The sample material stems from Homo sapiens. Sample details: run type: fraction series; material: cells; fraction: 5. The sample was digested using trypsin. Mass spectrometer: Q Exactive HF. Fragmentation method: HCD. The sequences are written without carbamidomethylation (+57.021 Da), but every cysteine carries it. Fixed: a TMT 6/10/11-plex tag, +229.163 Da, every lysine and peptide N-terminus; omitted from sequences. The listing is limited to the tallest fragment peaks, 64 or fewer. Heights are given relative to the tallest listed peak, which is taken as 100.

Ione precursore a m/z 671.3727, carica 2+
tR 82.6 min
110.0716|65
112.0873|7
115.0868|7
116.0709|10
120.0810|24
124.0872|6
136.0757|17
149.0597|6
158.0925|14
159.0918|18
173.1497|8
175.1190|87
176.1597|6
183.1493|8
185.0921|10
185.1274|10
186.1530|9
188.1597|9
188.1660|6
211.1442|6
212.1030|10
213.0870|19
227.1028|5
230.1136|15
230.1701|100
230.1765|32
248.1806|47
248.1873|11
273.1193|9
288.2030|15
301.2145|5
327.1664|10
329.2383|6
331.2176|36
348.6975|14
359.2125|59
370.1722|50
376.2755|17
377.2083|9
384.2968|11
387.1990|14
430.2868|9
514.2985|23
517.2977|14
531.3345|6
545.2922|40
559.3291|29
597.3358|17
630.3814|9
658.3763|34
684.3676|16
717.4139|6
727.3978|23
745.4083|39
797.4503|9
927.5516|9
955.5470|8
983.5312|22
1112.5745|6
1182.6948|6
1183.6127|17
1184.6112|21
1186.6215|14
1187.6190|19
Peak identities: 175.1190 y1 | 387.1990 y3 | 597.3358 y5 | 684.3676 y6 | 797.4503 y7 | 983.5312 y8 | 359.2125 b1 | 545.2922 b2 | 658.3763 b3 | 745.4083 b4 | 955.5470 b6 | 158.0925 y1-NH3 | 273.1193 y2-NH3 | 370.1722 y3-NH3 | 727.3978 b4-H2O | 331.2176 a1 | 517.2977 a2 | 630.3814 a3 | 717.4139 a4 | 927.5516 a6 | 183.1493 int(PL-CO) | 185.0921 int(SP) | 211.1442 int(PL) | 213.0870 int(PD) | 112.0873 imm R-NH3 | 159.0918 imm W | 230.1701 intact tag
Best hit: EWLSPLPDR (prob. 99%)
Calculated monoisotopic mass: 1340.7291 Da
Mass error: +1.3 ppm
Share of listed intensity explained: 56%
Source protein: Protein IWS1 homolog (IWS1, Q96ST2)
Position in protein: 618-626
Taxon: Homo sapiens
Neutral mass: 1340.731 Da